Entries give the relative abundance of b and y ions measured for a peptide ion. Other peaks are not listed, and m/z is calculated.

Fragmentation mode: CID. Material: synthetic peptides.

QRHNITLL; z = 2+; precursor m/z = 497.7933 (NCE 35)
245.186 : 157 "y2"
268.638 : 39 "b4++"
285.167 : 59 "b2"
325.180 : 118 "b5++"
346.234 : 98 "y3"
375.704 : 510 "b6++"
422.226 : 59 "b3"
432.246 : 1000 "b7++"
459.318 : 20 "y4"
536.269 : 59 "b4"
649.353 : 373 "b5"
710.420 : 78 "y6"
750.401 : 196 "b6"

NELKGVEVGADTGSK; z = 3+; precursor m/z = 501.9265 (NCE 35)
244.093 : 140 "b2"
289.643 : 20 "y6++"
291.166 : 20 "y3"
318.153 : 120 "y7++"
357.177 : 50 "b3"
367.688 : 400 "y8++"
385.706 : 160 "b7++"
392.214 : 80 "y4"
432.209 : 50 "y9++"
435.240 : 430 "b8++"
463.751 : 210 "b9++"
485.272 : 50 "b4"
507.241 : 120 "y5"
556.783 : 40 "b11++"
574.301 : 80 "y12++"
578.278 : 230 "y6"
607.307 : 20 "b12++"
630.843 : 1000 "y13++"
635.299 : 910 "y7"
635.817 : 250 "b13++"
641.362 : 70 "b6"
695.365 : 60 "y14++"
734.368 : 150 "y8"
770.404 : 370 "b7"
863.411 : 10 "y9"
869.473 : 70 "b8"

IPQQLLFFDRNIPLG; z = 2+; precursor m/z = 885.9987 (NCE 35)
286.176 : 210 "y3"
399.260 : 10 "y4"
467.261 : 60 "b4"
580.345 : 100 "b5"
629.851 : 20 "b10++"
669.404 : 120 "y6"
686.872 : 260 "b11++"
693.429 : 70 "b6"
743.414 : 420 "b12++"
784.431 : 130 "y7"
791.941 : 160 "b13++"
829.457 : 130 "y14++"
840.498 : 60 "b7"
848.483 : 210 "b14++"
931.500 : 190 "y8"
987.566 : 30 "b8"
1078.568 : 300 "y9"
1102.593 : 70 "b9"
1191.652 : 220 "y10"
1258.694 : 40 "b10"
1304.736 : 80 "y11"
1372.737 : 140 "b11"
1432.795 : 40 "y12"
1485.821 : 1000 "b12"
1560.853 : 20 "y13"

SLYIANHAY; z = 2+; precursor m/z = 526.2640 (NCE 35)
182.081 : 430 "y1"
201.123 : 130 "b2"
253.118 : 200 "y2"
288.132 : 20 "y5++"
344.674 : 20 "y6++"
364.187 : 220 "b3"
390.177 : 40 "y3"
400.208 : 40 "b7++"
426.206 : 610 "y7++"
435.727 : 1000 "b8++"
477.271 : 150 "b4"
482.748 : 40 "y8++"
504.220 : 270 "y4"
548.308 : 60 "b5"
575.257 : 320 "y5"
662.351 : 20 "b6"
688.341 : 250 "y6"
799.410 : 150 "b7"
851.405 : 440 "y7"
870.447 : 520 "b8"

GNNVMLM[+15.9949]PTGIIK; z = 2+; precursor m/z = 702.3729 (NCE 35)
260.197 : 50 "y2"
286.115 : 50 "b3"
373.281 : 10 "y3"
385.183 : 210 "b4"
430.302 : 70 "y4"
510.285 : 20 "y9++"
516.224 : 110 "b5"
616.841 : 110 "y11++"
628.403 : 800 "y6"
629.308 : 310 "b6"
673.862 : 10 "y12++"
775.438 : 440 "y7"
776.343 : 390 "b7"
888.522 : 430 "y8"
974.443 : 40 "b9"
1019.563 : 1000 "y9"
1031.465 : 20 "b10"
1118.631 : 100 "y10"
1144.549 : 100 "b11"
1257.633 : 110 "b12"

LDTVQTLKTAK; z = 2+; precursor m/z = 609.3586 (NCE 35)
218.150 : 20 "y2"
229.118 : 40 "b2"
319.198 : 120 "y3"
330.166 : 90 "b3"
395.245 : 40 "y7++"
429.234 : 60 "b4"
444.779 : 60 "y8++"
447.293 : 90 "y4"
495.303 : 1000 "y9++"
552.817 : 150 "y10++"
557.293 : 30 "b5"
560.377 : 80 "y5"
658.341 : 20 "b6"
661.424 : 270 "y6"
771.425 : 120 "b7"
789.483 : 440 "y7"
888.551 : 120 "y8"
899.520 : 20 "b8"
989.599 : 90 "y9"
1000.567 : 40 "b9"
1071.604 : 90 "b10"
1104.626 : 10 "y10"

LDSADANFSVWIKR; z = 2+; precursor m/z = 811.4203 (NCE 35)
303.214 : 50 "y2"
316.150 : 20 "b3"
416.298 : 80 "y3"
468.277 : 20 "y7++"
502.214 : 50 "b5"
525.298 : 20 "y8++"
560.817 : 60 "y9++"
573.251 : 20 "b6"
602.377 : 320 "y4"
618.330 : 110 "y10++"
653.849 : 50 "y11++"
687.294 : 30 "b7"
697.365 : 1000 "y12++"
701.446 : 100 "y5"
724.364 : 10 "b13++"
754.878 : 170 "y13++"
788.478 : 340 "y6"
834.363 : 30 "b8"
921.395 : 10 "b9"
935.546 : 220 "y7"
1020.463 : 20 "b10"
1049.589 : 250 "y8"
1120.626 : 270 "y9"
1206.543 : 20 "b11"
1235.653 : 130 "y10"
1306.690 : 20 "y11"
1319.627 : 20 "b12"
1393.722 : 20 "y12"
1447.722 : 10 "b13"

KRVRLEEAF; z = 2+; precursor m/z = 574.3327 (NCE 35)
166.086 : 48 "y1"
237.123 : 71 "y2"
270.690 : 48 "b4++"
285.203 : 71 "b2"
327.232 : 71 "b5++"
366.166 : 24 "y3"
382.701 : 24 "y6++"
391.753 : 762 "b6++"
456.275 : 1000 "b7++"
491.793 : 738 "b8++"
510.285 : 476 "y8++"
540.373 : 119 "b4"
608.293 : 24 "y5"
764.394 : 71 "y6"
863.462 : 333 "y7"